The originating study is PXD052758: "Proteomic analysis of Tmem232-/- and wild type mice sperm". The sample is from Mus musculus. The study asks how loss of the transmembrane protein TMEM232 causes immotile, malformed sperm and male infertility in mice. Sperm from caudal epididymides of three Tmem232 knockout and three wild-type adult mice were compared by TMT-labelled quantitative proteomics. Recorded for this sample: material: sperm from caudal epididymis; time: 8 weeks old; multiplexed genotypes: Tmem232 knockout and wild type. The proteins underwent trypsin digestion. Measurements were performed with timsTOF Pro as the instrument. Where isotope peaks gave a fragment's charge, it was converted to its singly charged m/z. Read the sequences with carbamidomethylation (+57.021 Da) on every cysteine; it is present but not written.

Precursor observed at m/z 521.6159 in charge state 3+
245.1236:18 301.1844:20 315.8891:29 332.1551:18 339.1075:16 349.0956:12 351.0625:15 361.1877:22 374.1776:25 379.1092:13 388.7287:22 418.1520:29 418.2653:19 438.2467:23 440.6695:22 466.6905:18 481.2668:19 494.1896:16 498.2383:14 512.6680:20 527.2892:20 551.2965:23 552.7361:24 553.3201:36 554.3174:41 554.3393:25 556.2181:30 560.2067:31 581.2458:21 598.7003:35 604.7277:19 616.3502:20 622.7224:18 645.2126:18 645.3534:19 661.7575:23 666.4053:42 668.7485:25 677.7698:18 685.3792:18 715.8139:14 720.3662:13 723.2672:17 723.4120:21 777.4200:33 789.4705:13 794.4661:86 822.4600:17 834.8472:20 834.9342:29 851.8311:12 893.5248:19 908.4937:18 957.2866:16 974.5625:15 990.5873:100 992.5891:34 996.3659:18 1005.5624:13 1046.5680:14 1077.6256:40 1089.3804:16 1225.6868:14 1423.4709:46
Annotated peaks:
553.32,y4
666.41,y5 +L
794.47,y6 +Q
893.52,y7 +V
990.59,y8 +P
1077.63,y9 +S
Peptide call: GPSPFSPVQLHQLR [0.90]
PTMs: none | Formula: C71H111N21O19 | Calculated mass: 1561.8365 Da | Precursor error: -6.8 ppm | Backbone bonds with an ion: 6 of 13 | Protein: SWI/SNF-related matrix-associated actin-dependent regulator of chromatin subfamily A member 2 (Smarca2, Q6DIC0) | Position in protein: 164-177 | Residues whose order the peaks leave open: G1-F5, H11-R14